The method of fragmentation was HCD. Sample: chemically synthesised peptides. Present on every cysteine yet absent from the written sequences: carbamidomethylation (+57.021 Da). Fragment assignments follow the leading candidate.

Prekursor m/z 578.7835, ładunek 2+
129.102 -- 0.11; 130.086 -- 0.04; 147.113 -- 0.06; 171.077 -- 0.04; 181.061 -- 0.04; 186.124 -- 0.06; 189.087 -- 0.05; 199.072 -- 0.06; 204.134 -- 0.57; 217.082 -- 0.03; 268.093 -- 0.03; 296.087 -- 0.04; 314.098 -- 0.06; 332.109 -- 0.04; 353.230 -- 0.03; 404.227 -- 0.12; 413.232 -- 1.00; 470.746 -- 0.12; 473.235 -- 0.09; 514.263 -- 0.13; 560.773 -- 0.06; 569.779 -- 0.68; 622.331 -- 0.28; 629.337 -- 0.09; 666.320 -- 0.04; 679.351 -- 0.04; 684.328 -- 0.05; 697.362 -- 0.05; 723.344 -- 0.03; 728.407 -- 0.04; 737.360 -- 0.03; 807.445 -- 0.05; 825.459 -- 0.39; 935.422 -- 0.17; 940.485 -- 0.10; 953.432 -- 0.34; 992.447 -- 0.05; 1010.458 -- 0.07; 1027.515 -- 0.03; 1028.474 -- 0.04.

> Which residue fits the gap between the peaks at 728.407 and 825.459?
Gap: 97.052 | Match: proline (P) | Residue mass: 97.053

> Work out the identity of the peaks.
129.102: y1-H2O | 130.086: y1-NH3 | 147.113: y1 | 186.124: y2-H2O | 189.087: a2 | 199.072: b2-H2O | 204.134: y2 | 217.082: b2 | 314.098: b3-H2O | 332.109: b3 | 353.230: internal PVR | 404.227: y8-H2O 2+ | 413.232: y8 2+ | 470.746: y9 2+ | 473.235: y5 | 514.263: y10 2+ | 569.779: precursor-H2O 2+ | 622.331: internal PVRGPD | 629.337: y6 | 666.320: b6-H2O | 684.328: b6 | 723.344: b7-H2O | 728.407: y7 | 807.445: y8-H2O | 825.459: y8 | 935.422: b9-H2O | 940.485: y9 | 953.432: b9 | 992.447: b10-H2O | 1010.458: b10 | 1027.515: y10

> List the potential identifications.
ESDPVRGPDGK
ID confidence: very strong
Could also be: -

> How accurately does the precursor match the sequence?
The mass error is +0.4 ppm, as the calculated m/z is 578.7833.